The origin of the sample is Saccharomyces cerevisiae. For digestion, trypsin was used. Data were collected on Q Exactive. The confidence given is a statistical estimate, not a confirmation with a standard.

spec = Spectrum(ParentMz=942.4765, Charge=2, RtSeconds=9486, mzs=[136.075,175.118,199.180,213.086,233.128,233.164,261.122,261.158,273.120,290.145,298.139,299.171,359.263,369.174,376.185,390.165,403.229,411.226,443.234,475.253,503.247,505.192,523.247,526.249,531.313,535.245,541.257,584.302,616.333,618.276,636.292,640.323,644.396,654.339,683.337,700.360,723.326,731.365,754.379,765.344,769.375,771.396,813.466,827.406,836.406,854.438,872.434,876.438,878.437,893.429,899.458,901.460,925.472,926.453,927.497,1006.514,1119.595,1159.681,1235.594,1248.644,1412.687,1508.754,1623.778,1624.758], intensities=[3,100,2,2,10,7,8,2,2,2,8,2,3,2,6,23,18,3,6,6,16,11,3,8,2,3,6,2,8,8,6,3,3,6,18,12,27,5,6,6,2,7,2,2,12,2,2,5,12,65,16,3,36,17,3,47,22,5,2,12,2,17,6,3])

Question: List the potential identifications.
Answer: LFDPYEILGISTSASDR
Est. probability: 0.99

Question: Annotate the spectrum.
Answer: y1 at 175.118 | y9 at 893.429 | y10 at 1006.514 | y7 at 723.326 | internal PYE at 390.165 | y11 at 1119.595 | y14 at 1508.754 | internal PYEI at 503.247 | y8 at 836.406 | b11 at 1248.644 | internal DPYE at 505.192 | internal PY-CO at 233.128 | internal PYEIL at 616.333 | internal PY at 261.122 | y6-H2O at 618.276 | a2 at 233.164 | b6 at 765.344 | y15 at 1623.778 | b3 at 376.185 | immonium Y at 136.075 | y5 at 535.245 | y2 at 290.145 | b2 at 261.158 | y2-NH3 at 273.120 | internal DP at 213.086

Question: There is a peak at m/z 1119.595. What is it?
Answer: The peak at m/z 1119.595 comes from y11, that is, the last 11 residues (ILGISTSASDR), charge 1+.

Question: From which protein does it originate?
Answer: Protein translocation protein SEC63 (SEC63, P14906), residues 123 to 139.

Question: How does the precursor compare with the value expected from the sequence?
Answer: Calc. m/z 942.4729, error +3.8 ppm.

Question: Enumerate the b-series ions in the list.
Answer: b2, b3, b6 and b11.